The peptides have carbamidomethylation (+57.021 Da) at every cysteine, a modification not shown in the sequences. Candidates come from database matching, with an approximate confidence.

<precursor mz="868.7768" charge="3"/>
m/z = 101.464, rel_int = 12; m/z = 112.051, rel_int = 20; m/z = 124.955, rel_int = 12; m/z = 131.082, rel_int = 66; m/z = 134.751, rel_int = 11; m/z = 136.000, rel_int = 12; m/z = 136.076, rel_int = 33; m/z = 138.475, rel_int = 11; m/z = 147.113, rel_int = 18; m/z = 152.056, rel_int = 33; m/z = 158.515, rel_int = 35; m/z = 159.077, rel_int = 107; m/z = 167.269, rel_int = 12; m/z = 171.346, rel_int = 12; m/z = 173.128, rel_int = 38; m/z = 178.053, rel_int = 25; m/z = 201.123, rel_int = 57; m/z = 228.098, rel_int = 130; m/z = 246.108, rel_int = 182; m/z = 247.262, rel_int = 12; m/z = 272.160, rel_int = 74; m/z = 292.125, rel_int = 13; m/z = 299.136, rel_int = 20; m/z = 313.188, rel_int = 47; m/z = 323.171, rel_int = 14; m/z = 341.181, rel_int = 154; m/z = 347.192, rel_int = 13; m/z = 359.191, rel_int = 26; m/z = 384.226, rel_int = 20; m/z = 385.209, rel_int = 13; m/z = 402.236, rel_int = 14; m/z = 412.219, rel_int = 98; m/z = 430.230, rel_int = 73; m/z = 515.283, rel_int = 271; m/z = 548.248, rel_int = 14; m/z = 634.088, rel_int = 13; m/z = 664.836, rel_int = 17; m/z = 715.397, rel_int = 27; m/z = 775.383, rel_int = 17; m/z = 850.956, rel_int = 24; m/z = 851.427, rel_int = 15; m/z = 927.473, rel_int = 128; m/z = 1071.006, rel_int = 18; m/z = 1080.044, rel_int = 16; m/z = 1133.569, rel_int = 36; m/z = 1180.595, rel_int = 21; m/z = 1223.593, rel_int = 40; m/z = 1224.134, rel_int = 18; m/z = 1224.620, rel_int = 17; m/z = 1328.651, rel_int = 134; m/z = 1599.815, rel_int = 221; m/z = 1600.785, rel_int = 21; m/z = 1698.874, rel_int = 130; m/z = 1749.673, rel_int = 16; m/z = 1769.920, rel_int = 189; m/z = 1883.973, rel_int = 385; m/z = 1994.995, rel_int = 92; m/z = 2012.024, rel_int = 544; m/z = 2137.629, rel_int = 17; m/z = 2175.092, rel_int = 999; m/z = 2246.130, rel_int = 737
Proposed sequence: SASLAYQNAVTAVSEGKPDSIPAAEK
Match probability: 99%
PTMs: none
Chemical formula: C112H182N30O41
Calculated mass: 2603.3079 Da
Mass error: +0.3 ppm
Protein match: Ancillary SecYEG translocon subunit (yfgM, P76576)
Position in protein: 52-77
Residues the ladder does not order: S1-A2, T11-V13, S14-K17, P18-D19, S20-I21, P22-A23, A24-E25
What each peak is: [(147.113, "y1"), (347.192, "y3"), (515.283, "y5"), (715.397, "y7"), (927.473, "y9"), (1328.651, "y13"), (664.836, "y13^2"), (1599.815, "y16"), (1698.874, "y17"), (1769.920, "y18"), (1883.973, "y19"), (2012.024, "y20"), (2175.092, "y21"), (2246.130, "y22"), (159.077, "b2"), (246.108, "b3"), (359.191, "b4"), (430.230, "b5"), (1224.620, "y12-NH3"), (1994.995, "y20-NH3"), (228.098, "b3-H2O"), (341.181, "b4-H2O"), (412.219, "b5-H2O"), (131.082, "a2"), (402.236, "a5"), (173.128, "internal SL-CO"), (201.123, "internal SL"), (272.160, "internal ASL"), (136.076, "imm(Y)")]

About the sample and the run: Organism of origin: Escherichia coli. Recorded for this sample: strain: chi1488 (minicell-producing); material: minicells (cell poles); extract: anti-GFP pull-down of MS2-GFP-bound RNA, on-bead tryptic digest. The peptides come from proteins digested with trypsin. MS/MS acquired on Q Exactive Plus. Fragments with a clear isotope pattern were recalculated as singly charged ions.